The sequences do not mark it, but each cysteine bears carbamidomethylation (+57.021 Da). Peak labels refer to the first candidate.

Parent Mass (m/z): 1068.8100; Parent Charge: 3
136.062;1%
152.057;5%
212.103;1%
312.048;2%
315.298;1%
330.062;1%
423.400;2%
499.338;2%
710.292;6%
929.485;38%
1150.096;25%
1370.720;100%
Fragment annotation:
929.485  y9
1370.720  y14
1150.096  y22++
212.103  int(PN)
Potential peptides:
  NS(ph)PM(ox)AQT(ph)PPCHLPNIPGVTSPGALIEDSK (confidence 0.60)
  something unlisted (confidence 0.40)

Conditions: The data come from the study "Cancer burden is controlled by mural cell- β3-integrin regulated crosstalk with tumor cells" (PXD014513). Sample source (organism): Mus musculus. Experimental condition: extract: TiO2 phosphopeptide enrichment. Protease used: trypsin. Measured on Q Exactive Plus.